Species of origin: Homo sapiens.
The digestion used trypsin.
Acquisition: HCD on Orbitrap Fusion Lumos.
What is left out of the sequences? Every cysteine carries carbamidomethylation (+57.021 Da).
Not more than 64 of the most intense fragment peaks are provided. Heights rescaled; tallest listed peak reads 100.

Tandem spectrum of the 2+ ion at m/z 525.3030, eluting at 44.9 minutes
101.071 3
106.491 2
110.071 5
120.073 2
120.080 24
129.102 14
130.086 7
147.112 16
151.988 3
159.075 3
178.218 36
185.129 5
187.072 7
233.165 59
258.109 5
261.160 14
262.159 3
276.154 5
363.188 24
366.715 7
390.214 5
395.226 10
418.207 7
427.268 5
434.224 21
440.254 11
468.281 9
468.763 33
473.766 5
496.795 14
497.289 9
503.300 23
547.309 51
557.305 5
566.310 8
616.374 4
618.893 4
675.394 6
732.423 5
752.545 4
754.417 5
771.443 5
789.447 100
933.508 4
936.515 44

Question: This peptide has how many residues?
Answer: It has 8 residues.

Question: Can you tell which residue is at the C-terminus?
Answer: Lysine, i.e. K.

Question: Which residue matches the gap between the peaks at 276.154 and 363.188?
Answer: The match is serine (S): gap 87.034, residue mass 87.032.

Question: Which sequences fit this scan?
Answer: LFK[GG]LASEK, 0.99

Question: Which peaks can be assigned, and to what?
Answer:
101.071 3 ?
106.491 2 ?
110.071 5 ?
120.073 2 ?
120.080 24 F immonium
129.102 14 y1-H2O+
130.086 7 y1-NH3+
147.112 16 y1+
151.988 3 ?
159.075 3 internal AS
178.218 36 ?
185.129 5 internal LA
187.072 7 ?
233.165 59 a2+
258.109 5 ?
261.160 14 b2+
262.159 3 ?
276.154 5 y2+
363.188 24 y3+
366.715 7 ?
390.214 5 internal FK[GG]
395.226 10 y6++
418.207 7 ?
427.268 5 internal K[GG]LA
434.224 21 y4+
440.254 11 ?
468.281 9 ?
468.763 33 y7++
473.766 5 ?
496.795 14 ?
497.289 9 ?
503.300 23 b3+
547.309 51 y5+
557.305 5 ?
566.310 8 ?
616.374 4 b4+
618.893 4 ?
675.394 6 ?
732.423 5 ?
752.545 4 ?
754.417 5 ?
771.443 5 y6-H2O+
789.447 100 y6+
933.508 4 ?
936.515 44 y7+

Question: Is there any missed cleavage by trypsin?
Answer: No missed cleavages.

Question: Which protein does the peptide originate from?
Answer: Carnitine O-palmitoyltransferase 1, liver isoform (CPT1A, P50416), residues 632 to 639.

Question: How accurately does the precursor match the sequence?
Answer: Against the calculated m/z of 525.3031, the error is -0.2 ppm.